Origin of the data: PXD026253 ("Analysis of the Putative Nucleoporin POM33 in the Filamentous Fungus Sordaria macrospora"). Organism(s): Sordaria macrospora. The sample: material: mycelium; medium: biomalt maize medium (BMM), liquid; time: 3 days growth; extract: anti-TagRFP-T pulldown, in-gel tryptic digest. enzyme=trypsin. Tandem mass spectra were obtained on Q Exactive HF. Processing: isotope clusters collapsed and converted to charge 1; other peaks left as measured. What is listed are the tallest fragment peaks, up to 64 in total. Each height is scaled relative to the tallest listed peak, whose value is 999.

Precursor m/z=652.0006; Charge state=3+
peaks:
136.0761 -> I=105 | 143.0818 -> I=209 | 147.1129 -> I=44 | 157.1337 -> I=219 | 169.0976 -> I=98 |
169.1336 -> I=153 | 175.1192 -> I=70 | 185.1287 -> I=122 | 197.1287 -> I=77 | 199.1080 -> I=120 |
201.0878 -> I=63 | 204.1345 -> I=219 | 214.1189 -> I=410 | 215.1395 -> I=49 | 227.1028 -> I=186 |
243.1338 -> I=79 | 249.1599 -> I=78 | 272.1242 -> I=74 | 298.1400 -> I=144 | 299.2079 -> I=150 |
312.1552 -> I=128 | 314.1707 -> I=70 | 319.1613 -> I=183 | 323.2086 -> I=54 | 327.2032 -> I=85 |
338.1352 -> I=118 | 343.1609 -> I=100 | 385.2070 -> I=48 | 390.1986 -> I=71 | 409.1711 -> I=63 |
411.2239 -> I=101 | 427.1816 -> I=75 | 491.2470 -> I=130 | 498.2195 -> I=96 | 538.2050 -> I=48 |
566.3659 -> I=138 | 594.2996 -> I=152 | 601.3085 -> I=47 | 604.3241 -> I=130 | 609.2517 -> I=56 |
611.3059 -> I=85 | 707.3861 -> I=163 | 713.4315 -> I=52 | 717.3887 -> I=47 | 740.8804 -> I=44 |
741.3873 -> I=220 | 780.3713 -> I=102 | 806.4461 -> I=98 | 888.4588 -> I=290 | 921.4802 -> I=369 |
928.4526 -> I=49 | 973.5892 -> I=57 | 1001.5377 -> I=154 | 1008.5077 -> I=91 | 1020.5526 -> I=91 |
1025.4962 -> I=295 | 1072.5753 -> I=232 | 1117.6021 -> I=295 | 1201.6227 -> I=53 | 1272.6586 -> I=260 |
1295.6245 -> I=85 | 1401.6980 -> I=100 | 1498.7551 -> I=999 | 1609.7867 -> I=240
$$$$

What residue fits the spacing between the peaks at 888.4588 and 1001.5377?
A gap of 113.0789 fits leucine or isoleucine (L/I), residue mass 113.0841.

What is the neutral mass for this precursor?
The m/z less the proton mass (1.00728), all multiplied by 3, is 1952.980 Da.

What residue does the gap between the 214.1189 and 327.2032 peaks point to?
The residue matching the gap of 113.0843 is leucine or isoleucine (L/I), residue mass 113.0841.

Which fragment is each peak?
[(147.1129, "y1"), (204.1345, "y2"), (319.1613, "y3"), (390.1986, "y4"), (491.2470, "y5"), (604.3241, "y6"), (741.3873, "y7"), (888.4588, "y8"), (1001.5377, "y9"), (1072.5753, "y10"), (1201.6227, "y11"), (601.3085, "y11(2+)"), (1272.6586, "y12"), (1401.6980, "y13"), (1498.7551, "y14"), (143.0818, "b2"), (214.1189, "b3"), (327.2032, "b4"), (740.8804, "y14-H2O(2+)"), (1609.7867, "y15-H2O"), (299.2079, "a4"), (157.1337, "int. AI-CO"), (185.1287, "int. AI"), (197.1287, "int. IT-H2O"), (199.1080, "int. EP-CO"), (201.0878, "int. EA"), (215.1395, "int. IT"), (227.1028, "int. EP"), (243.1338, "int. IE"), (272.1242, "int. AEA"), (298.1400, "int. PEA"), (314.1707, "int. AIE"), (385.2070, "int. AAIE"), (411.2239, "int. AIEP"), (427.1816, "int. EPEA"), (498.2195, "int. PEAEA"), (611.3059, "int. PEAEAI")]

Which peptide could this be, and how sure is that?
AAAIEPEAEAIFHITAN(deam)GK (prob. 99%)

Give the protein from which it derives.
Rhodanese domain-containing protein (SMACR_02292, A0A8S8ZIZ9), residues 37 to 55.

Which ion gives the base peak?
m/z 1498.7551 is due to y14, that is, the last 14 residues (PEAEAIFHITANGK), charge 1+.

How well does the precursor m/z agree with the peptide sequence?
The deviation from the calculated m/z of 652.0021 is -2.2 ppm.

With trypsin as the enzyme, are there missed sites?
No site was missed.